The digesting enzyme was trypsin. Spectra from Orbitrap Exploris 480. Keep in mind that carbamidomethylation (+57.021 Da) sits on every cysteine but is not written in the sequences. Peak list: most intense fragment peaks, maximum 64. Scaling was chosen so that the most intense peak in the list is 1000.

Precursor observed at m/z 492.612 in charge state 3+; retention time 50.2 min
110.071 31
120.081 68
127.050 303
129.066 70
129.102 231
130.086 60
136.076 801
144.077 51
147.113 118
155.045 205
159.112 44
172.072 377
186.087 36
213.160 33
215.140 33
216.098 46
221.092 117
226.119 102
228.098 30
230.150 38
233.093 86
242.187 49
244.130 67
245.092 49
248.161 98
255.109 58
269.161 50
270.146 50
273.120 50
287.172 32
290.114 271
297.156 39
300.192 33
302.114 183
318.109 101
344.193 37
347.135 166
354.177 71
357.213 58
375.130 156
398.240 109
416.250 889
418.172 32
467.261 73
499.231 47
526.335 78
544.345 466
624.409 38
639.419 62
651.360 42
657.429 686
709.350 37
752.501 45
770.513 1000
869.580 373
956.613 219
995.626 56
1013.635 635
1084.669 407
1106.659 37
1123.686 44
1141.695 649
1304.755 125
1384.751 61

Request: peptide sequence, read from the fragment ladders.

The precursor's neutral mass is 1474.814 Da, given m/z 492.612 and charge 3+.

Here is the y series, read from the C-terminus and starting from water plus a proton (19.018):
y1 147.113: +128.095 = K
y2 248.161: +101.048 = T
y4 416.250: +168.089 = a mass that would fit A + P
y5 544.345: +128.095 = K
y6 657.429: +113.084 = L/I
y7 770.513: +113.084 = L/I
y8 869.580: +99.067 = V
y9 956.613: +87.033 = S
y10 1013.635: +57.022 = G
y11 1084.669: +71.034 = A
y12 1141.695: +57.026 = G
y13 1304.755: +163.060 = Y
From the last y ion to the whole peptide (MH+): 171.07 = a mass that would fit G + N

These steps get as far as [gap 171.07]YGAGSVLLK[gap 168.089]TK, leaving the gaps open. Leu and Ile weigh the same, so both are written L.

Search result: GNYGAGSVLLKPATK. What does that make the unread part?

171.07 Da is GN, whose residues add up to 171.064.
168.089 Da is PA, whose residues add up to 168.090.
Calculated mass 1474.814 Da; observed 1474.814 Da.

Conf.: near certain
Peak labels: 770.513 is y7, 416.250 is y4, 136.076 is Imm-Y, 657.429 is y6, 1141.695 is y12, 1013.635 is y10, 544.345 is y5, 1084.669 is y11, 172.072 is b2, 869.580 is y8, 129.102 is y1-H2O, 956.613 is y9, 155.045 is b2-NH3, 375.130 is b4-NH3, 1304.755 is y13, 147.113 is y1, 221.092 is internal YG, 398.240 is y4-H2O, 226.119 is internal GSV-H2O, 318.109 is b3-NH3, 248.161 is y2, 526.335 is y5-H2O, 129.066 is internal GA, 244.130 is internal GSV, 639.419 is y6-H2O, 130.086 is y1-NH3, 357.213 is internal GSVL, 995.626 is y10-H2O, 144.077 is a2, 270.146 is internal PAT, 273.120 is internal GAGS, 242.187 is internal LK, 216.098 is internal AGS, 752.501 is y7-H2O, 1123.686 is y12-H2O, 230.150 is y2-H2O, 186.087 is internal GAG, 213.160 is internal VL, 300.192 is internal SVL